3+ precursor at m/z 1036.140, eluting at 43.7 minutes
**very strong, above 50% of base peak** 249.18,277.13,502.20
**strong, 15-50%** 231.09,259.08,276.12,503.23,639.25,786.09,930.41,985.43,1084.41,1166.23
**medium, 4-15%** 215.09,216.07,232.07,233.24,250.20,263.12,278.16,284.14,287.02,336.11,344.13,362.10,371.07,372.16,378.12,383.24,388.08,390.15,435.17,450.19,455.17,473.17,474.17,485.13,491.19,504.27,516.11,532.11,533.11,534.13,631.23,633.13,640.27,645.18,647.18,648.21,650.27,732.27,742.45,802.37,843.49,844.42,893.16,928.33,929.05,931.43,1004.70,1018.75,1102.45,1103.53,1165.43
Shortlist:
- EFITNGDYVVLAVDSHDEGDQYHPETR: 0.99
Modified residues: none
Molecular formula: C135H196N36O49
Matched intensity: 70%
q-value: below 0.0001
Fragment ions: 276.12: y2; 502.20: y4; 639.25: y5; 802.37: y6; 930.41: y7; 1102.45: y9; 742.45: y12(2+); 786.09: y13(2+); 843.49: y14(2+); 893.16: y15(2+); 928.33: y16(2+); 985.43: y17(2+); 1165.43: y20(2+); 277.13: b2; 390.15: b3; 491.19: b4; 388.08: y3-17; 485.13: y4-17; 372.16: b3-18; 473.17: b4-18; 645.18: b6-17; 249.18: a2; 362.10: a3; 259.08: b2-18 or y2-17; 1084.41: y9-18 or y19(2+); 474.17: b4-18 isotope; 503.23: y4 isotope; 640.27: y5 isotope; 931.43: y7 isotope; 1103.53: y9 isotope

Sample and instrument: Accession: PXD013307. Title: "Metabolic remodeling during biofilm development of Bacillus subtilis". The sample is from Bacillus subtilis subsp. subtilis NCIB 3610 = ATCC 6051 = DSM 10. Experimental condition: strain: NCIB 3610; material: pellicle biofilm cells; time: 28 h. Digestion of the proteins employed trypsin. Ion dissociation was performed by HCD. The fragment scans are low resolution (about ±0.5 m/z).